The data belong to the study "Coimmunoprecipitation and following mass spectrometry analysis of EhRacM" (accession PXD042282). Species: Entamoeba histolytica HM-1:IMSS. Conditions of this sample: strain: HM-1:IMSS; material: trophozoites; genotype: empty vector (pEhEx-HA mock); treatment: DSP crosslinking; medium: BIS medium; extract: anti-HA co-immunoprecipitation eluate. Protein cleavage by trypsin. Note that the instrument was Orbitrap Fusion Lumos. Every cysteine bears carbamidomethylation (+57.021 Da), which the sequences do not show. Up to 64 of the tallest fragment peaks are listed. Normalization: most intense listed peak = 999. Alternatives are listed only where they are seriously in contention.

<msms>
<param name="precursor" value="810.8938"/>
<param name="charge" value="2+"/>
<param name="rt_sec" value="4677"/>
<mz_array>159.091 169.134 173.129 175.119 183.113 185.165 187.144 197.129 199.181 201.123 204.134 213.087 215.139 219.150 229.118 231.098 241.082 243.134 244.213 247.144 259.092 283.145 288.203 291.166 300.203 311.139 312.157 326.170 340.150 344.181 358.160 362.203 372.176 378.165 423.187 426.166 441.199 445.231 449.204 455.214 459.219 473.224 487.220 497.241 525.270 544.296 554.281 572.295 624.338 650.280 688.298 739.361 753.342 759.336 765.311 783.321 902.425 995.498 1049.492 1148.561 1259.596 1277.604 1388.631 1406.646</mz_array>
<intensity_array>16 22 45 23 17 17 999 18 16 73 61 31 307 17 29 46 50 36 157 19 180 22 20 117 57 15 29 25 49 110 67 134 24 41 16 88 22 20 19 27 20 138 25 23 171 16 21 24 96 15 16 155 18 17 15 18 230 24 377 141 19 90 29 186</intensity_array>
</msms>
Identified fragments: 204.134 (y2 +GK); 291.166 (y3 +S); 362.203 (y4 +A); 525.270 (y5 +Y); 624.338 (y6 +V); 739.361 (y7 +D); 902.425 (y8 +Y); 1049.492 (y9 +F); 1148.561 (y10 +V); 1277.604 (y11 +E); 1406.646 (y12 +E); 215.139 (b2 +TI); 344.181 (b3 +E); 473.224 (b4 +E); 572.295 (b5 +V); 1388.631 (y12-H2O); 197.129 (b2-H2O); 326.170 (b3-H2O); 455.214 (b4-H2O); 554.281 (b5-H2O); 187.144 (a2); 445.231 (a4); 544.296 (a5); 201.123 (int(EV-CO)); 219.150 (int(VF-CO)); 229.118 (int(EV)); 231.098 (int(EE-CO)); 241.082 (int(EE-H2O)); 243.134 (int(IE)); 247.144 (int(VF)); 259.092 (int(EE)); 283.145 (int(FY-CO)); 311.139 (int(FY)); 340.150 (int(EEV-H2O)); 358.160 (int(EEV)); 372.176 (int(IEE)); 378.165 (int(YDV)); 426.166 (int(FYD)); 449.204 (int(DVYA))
Proposed sequence: TIEEVFYDVYASGK, 99%
PTMs: none | Protein match: TNase-like domain-containing protein (EHI_005150, C4M0A8) | Location: 424-437 | Order not fixed by the main ion series: T1-I2, G13-K14